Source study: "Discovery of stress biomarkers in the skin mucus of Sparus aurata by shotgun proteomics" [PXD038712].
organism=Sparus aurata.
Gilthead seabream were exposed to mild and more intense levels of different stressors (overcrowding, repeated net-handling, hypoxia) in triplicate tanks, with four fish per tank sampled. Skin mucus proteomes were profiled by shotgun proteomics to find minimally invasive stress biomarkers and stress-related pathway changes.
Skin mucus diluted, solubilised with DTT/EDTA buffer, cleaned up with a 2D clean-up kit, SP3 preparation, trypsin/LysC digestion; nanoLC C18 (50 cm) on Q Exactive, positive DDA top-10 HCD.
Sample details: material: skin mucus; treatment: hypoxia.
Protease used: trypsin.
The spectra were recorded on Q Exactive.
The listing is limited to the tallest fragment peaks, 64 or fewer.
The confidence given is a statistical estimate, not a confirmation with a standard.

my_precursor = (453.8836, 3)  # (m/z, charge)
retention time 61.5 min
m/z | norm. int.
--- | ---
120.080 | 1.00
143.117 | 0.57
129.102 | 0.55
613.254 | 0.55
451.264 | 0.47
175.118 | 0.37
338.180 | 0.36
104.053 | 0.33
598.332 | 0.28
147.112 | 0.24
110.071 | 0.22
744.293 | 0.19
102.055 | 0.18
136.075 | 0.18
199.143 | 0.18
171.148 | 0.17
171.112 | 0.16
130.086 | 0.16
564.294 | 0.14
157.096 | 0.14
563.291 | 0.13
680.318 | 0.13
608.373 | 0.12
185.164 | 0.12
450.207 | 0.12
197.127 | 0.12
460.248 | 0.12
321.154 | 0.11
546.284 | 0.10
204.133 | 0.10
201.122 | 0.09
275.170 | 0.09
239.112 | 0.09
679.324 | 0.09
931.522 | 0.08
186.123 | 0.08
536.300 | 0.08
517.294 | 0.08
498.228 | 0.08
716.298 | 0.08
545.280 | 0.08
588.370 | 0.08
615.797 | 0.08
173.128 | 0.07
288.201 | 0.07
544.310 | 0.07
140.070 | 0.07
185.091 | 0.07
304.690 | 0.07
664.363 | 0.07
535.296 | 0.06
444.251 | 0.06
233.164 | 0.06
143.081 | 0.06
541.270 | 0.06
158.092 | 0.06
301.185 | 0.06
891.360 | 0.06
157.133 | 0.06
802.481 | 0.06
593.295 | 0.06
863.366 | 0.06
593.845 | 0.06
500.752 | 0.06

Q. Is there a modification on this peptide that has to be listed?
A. No modification to report.

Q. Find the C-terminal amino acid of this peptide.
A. Arginine [R].

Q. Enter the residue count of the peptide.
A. Peptide length = 10 residues.

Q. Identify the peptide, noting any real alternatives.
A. ETERDMFLYR - 0.99

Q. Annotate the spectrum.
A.
mz,ion
120.080,F immonium
613.254,b5-H2O
451.264,y3
175.118,y1
338.180,y2
104.053,M immonium
598.332,y4
744.293,b6-H2O
102.055,a1
136.075,Y immonium
680.318,precursor(2+)
321.154,y2-NH3
498.228,b4-H2O
615.797,y9(2+)
158.092,y1-NH3
891.360,b7-H2O
500.752,y7(2+)

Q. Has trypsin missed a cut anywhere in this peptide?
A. 1: after R4.

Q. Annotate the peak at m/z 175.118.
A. The signal at m/z 175.118 corresponds to y1, namely the last residue (R), charge 1+.